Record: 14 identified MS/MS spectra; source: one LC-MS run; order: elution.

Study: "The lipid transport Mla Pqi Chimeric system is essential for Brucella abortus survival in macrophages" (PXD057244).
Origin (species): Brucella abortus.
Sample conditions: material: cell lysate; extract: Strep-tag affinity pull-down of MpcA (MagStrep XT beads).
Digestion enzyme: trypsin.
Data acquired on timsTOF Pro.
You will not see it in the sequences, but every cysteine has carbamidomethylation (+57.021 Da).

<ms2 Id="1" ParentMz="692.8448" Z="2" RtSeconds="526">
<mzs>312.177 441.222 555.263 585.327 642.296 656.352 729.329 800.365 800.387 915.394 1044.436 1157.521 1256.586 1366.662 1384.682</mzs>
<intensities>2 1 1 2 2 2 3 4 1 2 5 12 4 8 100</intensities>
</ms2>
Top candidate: KVLEDASSNEHR
Assignment confidence: very strong
Calculated mass: 1383.6743 Da | Mass error: +0.6 ppm | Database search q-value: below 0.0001
Ions assigned: y2 312.177, y3 441.222, y4 555.263, b5 585.327, y5 642.296, y6 729.329, y7 800.365, y8 915.394, y9 1044.436, y10 1157.521, y11 1256.586, parent 1384.682

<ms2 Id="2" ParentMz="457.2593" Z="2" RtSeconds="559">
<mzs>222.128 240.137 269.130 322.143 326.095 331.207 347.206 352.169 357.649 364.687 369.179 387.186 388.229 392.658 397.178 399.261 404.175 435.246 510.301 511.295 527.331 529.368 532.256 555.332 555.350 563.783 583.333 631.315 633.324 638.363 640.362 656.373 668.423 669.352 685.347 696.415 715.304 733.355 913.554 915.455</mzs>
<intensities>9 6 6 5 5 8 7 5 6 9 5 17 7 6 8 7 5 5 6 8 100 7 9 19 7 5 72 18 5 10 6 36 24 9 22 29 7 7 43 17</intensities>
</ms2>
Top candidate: EKEPVVGR
Assignment confidence: strong
Calculated mass: 912.5029 Da | Mass error: +1.3 ppm | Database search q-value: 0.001
Ions assigned: b2-H2O 240.137, y3 331.207, b3-H2O 369.179, b3 387.186, y5-NH3 510.301, y5 527.331, y6-H2O 638.363, y6 656.373

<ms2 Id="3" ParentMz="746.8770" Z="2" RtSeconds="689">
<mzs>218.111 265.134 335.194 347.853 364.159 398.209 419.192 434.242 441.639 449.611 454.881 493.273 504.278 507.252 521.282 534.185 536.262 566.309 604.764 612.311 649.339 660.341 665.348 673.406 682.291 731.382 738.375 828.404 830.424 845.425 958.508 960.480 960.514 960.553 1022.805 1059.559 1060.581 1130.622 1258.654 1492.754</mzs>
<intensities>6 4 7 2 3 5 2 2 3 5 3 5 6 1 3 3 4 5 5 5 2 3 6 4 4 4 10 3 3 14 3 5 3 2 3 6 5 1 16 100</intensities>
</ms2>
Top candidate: YAQATINADRNQK
Assignment confidence: very strong
Calculated mass: 1491.7430 Da | Mass error: -2.4 ppm | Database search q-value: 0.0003
Ions assigned: y9-H2O++ 521.282, y5 660.341, y12++ 665.348, y6 731.382, y7-NH3 828.404, y7 845.425, y8 958.508, y9 1059.559, y11 1258.654, parent 1492.754

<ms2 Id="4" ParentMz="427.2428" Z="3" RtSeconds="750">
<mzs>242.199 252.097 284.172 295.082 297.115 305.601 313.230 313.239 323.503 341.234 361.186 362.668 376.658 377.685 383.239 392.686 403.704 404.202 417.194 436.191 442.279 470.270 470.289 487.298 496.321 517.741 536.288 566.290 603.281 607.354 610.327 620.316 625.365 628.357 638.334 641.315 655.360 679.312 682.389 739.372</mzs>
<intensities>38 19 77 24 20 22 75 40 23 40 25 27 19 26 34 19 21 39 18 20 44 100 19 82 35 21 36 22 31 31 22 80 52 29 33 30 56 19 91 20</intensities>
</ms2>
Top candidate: RLAEQGELVHK
Assignment confidence: very strong
Calculated mass: 1278.7044 Da | Mass error: +1.7 ppm | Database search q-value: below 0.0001
Ions assigned: a2 242.199, y2 284.172, a3 313.239, b3 341.234, y3 383.239, a4 442.279, b4 470.270, y4 496.321, y5-H2O 607.354, y5 625.365, b6-NH3 638.334, b6 655.360, y6 682.389

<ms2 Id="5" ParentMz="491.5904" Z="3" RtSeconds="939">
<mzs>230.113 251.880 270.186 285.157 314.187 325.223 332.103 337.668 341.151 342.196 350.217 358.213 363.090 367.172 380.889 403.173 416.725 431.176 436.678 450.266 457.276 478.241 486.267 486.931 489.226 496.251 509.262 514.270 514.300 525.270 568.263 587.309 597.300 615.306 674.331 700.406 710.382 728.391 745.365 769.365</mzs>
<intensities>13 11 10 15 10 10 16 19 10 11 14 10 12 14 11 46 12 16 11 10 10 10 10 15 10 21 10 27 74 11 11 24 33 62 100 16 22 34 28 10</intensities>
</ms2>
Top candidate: GKAEGATLACGGGVPK
Assignment confidence: strong
Calculated mass: 1471.7453 Da | Mass error: +2.8 ppm | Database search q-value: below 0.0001
Ions assigned: int. GAT 230.113, y3-H2O 325.223, int. CGGG 332.103, y7++ 337.668, y5 457.276, a6 486.267, b6-H2O 496.251, b6 514.270, y6 514.300, b7-H2O 597.300, b7 615.306, y7 674.331, b8-H2O 710.382, b8 728.391, y8 745.365

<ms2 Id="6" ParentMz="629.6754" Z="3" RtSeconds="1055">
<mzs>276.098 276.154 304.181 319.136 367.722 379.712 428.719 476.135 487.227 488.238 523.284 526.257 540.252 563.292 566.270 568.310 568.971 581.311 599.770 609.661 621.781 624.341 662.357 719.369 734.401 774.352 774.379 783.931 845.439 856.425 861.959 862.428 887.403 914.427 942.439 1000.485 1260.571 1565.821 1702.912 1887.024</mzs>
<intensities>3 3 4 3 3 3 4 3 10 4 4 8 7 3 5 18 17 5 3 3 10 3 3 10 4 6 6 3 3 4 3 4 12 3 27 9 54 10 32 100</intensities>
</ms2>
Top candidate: ALHAQGAIVGLHGTREEK
Assignment confidence: strong
Calculated mass: 1886.0122 Da | Mass error: -4.2 ppm | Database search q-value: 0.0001
Ions assigned: y2 276.154, b3-H2O 304.181, y7++ 428.719, y5 662.357, y6 719.369, y7 856.425, b17-H2O++ 861.959, y15 1565.821, y16 1702.912, parent 1887.024

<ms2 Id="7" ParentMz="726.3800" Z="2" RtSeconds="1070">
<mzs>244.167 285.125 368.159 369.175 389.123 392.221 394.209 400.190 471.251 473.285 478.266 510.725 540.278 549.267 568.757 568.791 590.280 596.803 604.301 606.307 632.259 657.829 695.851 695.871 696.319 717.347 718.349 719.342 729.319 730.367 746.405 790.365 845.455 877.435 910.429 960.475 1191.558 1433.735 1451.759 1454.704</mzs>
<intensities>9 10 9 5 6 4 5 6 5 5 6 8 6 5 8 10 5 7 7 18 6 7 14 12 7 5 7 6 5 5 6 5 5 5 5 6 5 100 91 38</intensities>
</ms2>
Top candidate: QIIHDTDSIGQPK
Assignment confidence: strong
Calculated mass: 1450.7416 Da | Mass error: +2.6 ppm | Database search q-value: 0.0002
Ions assigned: y2 244.167, y10++ 549.267, y11-H2O++ 596.803, b8 910.429, y9 960.475, b11-NH3 1191.558

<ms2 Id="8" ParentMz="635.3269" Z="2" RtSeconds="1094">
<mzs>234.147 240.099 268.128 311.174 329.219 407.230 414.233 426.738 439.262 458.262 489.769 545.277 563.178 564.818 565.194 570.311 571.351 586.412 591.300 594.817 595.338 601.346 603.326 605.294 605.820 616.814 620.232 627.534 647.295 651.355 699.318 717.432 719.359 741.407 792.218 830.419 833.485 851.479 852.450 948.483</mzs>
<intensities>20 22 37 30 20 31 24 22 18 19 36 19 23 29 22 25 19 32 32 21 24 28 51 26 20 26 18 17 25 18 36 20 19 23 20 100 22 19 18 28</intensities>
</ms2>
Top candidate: KTEVIVYDM(ox)R
Assignment confidence: strong
Calculated mass: 1268.6435 Da | Mass error: -3.3 ppm | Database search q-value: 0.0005
Ions assigned: b4 458.262, b5 571.351, parent-CH4SO++ 603.326, y5 699.318, b7 833.485

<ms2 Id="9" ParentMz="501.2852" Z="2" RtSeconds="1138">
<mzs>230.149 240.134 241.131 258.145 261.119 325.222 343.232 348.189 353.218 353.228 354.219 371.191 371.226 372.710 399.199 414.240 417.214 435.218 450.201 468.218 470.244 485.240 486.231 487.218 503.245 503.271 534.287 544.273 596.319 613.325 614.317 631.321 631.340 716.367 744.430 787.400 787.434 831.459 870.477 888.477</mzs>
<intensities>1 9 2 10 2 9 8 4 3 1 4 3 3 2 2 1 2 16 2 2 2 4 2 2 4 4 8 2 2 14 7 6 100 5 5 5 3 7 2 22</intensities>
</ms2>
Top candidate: LGSIPVSSNK
Assignment confidence: very strong
Calculated mass: 1000.5553 Da | Mass error: +0.5 ppm | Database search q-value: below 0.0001
Ions assigned: a3 230.149, b3-H2O 240.134, b3 258.145, a4 343.232, y3 348.189, b4-H2O 353.218, int. PVSS 371.191, b4 371.226, y7++ 372.710, y4-H2O 417.214, y4 435.218, y5 534.287, y6-H2O 613.325, y6-NH3 614.317, y6 631.340, y7 744.430, y8 831.459, y9-H2O 870.477, y9 888.477

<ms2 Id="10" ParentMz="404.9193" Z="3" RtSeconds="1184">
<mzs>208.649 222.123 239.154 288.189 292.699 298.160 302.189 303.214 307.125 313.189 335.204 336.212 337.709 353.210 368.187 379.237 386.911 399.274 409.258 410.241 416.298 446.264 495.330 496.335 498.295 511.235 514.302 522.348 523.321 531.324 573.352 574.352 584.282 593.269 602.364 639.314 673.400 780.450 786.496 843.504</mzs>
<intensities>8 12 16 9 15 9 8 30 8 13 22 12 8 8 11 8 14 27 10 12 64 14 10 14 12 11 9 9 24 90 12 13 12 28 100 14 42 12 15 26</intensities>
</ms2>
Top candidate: QKLGLAADLKR
Assignment confidence: very strong
Calculated mass: 1211.7350 Da | Mass error: +0.9 ppm | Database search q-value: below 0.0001
Ions assigned: y2 303.214, int. GLAA 313.189, y3-NH3 399.274, b4-H2O 409.258, b4-NH3 410.241, y3 416.298, y4-NH3 514.302, b5-NH3 523.321, y4 531.324, y5 602.364, y6 673.400, y8 843.504

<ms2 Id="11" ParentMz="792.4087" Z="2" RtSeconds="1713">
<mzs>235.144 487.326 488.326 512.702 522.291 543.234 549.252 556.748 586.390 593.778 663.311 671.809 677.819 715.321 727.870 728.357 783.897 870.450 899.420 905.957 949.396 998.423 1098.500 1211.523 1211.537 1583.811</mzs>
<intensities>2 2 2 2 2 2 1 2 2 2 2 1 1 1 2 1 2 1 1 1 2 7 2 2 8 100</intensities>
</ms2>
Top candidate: VYYDRDADVNLIK
Assignment confidence: strong
Calculated mass: 1582.7991 Da | Mass error: +2.4 ppm | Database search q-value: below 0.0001
Ions assigned: a2 235.144, y4 487.326, y9++ 522.291, b9++ 549.252, y5 586.390, parent-NH3++ 783.897, y8-NH3 870.450, b8 998.423, b10 1211.537, parent 1583.811

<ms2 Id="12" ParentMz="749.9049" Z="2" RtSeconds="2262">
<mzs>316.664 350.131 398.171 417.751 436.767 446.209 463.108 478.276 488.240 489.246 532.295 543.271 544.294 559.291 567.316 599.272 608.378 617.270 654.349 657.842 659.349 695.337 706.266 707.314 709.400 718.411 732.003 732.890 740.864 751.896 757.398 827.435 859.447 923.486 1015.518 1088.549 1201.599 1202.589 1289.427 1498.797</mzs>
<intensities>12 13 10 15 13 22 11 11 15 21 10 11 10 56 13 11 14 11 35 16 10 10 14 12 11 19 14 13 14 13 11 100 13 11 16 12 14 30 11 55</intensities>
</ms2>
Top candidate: ALINM(ox)LPLQQGER
Assignment confidence: strong
Calculated mass: 1497.7973 Da | Mass error: -1.4 ppm | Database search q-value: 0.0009
Ions assigned: y4 489.246, b5 559.291, b6-CH4SO 608.378, y11++ 657.842, y7 827.435, y8-NH3 923.486, y10 1201.599, parent 1498.797

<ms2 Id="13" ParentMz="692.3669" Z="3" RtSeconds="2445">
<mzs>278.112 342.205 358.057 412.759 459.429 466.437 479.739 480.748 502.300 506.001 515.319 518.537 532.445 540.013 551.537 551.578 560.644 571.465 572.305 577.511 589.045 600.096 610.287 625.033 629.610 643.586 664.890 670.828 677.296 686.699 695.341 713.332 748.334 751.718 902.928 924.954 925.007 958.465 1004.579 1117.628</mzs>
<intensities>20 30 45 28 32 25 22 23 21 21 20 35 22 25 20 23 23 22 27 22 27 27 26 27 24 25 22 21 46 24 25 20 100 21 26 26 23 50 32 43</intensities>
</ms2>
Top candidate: LIDKLGVTYNPLADSWNR
Assignment confidence: strong
Calculated mass: 2074.0847 Da | Mass error: -2.8 ppm | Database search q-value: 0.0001
Ions assigned: b3 342.205, y8++ 479.739, b9++ 502.300, y5 677.296, parent-NH3+++ 686.699, y6 748.334, y16++ 924.954, y8 958.465, b10 1117.628

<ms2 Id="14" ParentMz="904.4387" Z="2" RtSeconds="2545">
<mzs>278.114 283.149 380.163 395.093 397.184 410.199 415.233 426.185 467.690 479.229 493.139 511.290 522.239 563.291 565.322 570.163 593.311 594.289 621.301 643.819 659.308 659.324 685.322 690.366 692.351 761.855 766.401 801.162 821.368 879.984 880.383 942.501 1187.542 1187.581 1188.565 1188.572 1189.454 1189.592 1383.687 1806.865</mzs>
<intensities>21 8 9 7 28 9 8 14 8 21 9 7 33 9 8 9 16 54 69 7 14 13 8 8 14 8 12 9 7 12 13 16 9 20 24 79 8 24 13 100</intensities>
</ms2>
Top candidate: GGYFPVPPIDSLQDM(ox)R
Assignment confidence: strong
Calculated mass: 1806.8611 Da | Mass error: +1.0 ppm | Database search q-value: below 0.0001
Ions assigned: b3 278.114, b5 522.239, a6 593.311, y10++ 594.289, b6 621.301, y11++ 643.819, y12++ 692.351, y7 880.383, y10 1187.581, y12 1383.687